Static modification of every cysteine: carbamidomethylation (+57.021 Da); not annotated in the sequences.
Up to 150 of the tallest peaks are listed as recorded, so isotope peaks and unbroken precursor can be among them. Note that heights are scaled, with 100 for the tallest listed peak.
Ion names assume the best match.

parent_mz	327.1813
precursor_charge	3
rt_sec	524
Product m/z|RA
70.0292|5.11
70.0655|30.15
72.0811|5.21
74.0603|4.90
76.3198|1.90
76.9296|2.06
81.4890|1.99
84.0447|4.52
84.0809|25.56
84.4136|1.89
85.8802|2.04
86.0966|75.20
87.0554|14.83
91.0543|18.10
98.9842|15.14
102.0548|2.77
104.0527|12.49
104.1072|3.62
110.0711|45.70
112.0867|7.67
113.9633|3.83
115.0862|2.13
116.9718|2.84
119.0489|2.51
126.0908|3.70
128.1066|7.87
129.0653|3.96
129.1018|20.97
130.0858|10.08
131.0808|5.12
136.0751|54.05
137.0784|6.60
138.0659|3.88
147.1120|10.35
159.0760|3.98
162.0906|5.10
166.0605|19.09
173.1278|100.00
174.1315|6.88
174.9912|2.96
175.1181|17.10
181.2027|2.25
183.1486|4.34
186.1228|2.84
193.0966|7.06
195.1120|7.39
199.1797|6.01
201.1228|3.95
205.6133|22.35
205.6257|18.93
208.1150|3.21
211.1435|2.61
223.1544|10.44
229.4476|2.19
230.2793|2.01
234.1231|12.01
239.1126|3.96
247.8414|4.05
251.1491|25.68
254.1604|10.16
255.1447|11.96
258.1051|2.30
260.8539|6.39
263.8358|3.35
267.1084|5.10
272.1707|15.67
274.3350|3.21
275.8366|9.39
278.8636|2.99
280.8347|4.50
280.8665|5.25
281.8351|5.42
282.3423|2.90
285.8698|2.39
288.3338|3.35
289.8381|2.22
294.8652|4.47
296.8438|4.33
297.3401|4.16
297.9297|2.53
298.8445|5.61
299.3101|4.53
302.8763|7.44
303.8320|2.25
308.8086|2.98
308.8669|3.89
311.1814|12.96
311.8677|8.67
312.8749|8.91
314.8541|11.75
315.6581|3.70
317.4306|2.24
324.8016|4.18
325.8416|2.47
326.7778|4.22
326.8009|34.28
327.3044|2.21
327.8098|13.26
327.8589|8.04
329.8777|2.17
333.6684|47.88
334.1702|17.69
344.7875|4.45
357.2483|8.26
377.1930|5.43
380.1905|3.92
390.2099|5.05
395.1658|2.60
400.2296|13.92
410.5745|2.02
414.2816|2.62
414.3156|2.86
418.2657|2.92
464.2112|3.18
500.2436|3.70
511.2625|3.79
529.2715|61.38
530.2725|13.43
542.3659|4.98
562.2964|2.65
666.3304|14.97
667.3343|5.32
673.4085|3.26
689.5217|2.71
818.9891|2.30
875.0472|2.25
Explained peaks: imm P = 70.0655, imm E-H2O = 84.0447, imm L/I = 86.0966, imm E = 102.0548, imm H = 110.0711, imm R-NH3 = 112.0867, a2 = 173.1278, a2 M+1 = 174.1315, y1 = 175.1181, b2 = 201.1228, int. LH-CO = 223.1544, int. HE-CO = 239.1126, int. LH = 251.1491, y2-H2O = 254.1604, y2-NH3 = 255.1447, int. EQ = 258.1051, int. HE = 267.1084, y2 = 272.1707, y5(2+) = 333.6684, y5(2+) M+1 = 334.1702, int. LHE = 380.1905, y6(2+) = 390.2099, int. HEQ = 395.1658, y3 = 400.2296, y4-H2O = 511.2625, y4 = 529.2715, y4 M+1 = 530.2725, b5-H2O = 562.2964, y5 = 666.3304, y5 M+1 = 667.3343
Rank 1: SLLHEQPR
Estimated probability: 99%
Calculated monoisotopic mass: 978.5247 Da
Precursor mass error: -2.7 ppm
Share of listed intensity explained: 47%
Cleavages seen: 6 of 7
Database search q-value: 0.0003
Precursor neutral mass: 978.522 Da

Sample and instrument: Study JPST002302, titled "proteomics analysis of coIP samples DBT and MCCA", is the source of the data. Sample species: Mus musculus. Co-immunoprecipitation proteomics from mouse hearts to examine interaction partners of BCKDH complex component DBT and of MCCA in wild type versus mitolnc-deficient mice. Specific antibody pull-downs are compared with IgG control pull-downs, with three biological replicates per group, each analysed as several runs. The enzyme used for digestion was trypsin. Instrument: Q Exactive; fragmentation: HCD.